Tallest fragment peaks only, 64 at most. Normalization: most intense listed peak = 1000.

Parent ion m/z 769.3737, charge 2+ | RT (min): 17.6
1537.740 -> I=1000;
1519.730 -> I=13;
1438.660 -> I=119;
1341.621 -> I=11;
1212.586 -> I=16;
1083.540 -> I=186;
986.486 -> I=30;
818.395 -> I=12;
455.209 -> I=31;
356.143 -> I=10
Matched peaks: 1537.740 precursor+; 1083.540 y11+; 1438.660 y14+; 455.209 b4+; 986.486 y10+; 1212.586 y12+; 818.395 y8+; 1341.621 y13+; 356.143 internal-PEE
Proposed peptide: VPEEPPAAEASVADR
Estimated confidence: very likely, 90%
Theoretical neutral mass: 1536.7420 Da
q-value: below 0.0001
Protein: AMP-activated protein kinase glycogen-binding domain-containing protein (PDIGIT_LOCUS15635, A0A9W4USU9)
Protein positions: 485-499
Organism: Periconia digitata

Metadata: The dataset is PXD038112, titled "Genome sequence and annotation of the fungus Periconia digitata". Species: Periconia digitata. Sample details: strain: Y3 (CNCM I-4278); material: mycelium. Enzymatic digestion was performed using trypsin. For these measurements the instrument was timsTOF Pro.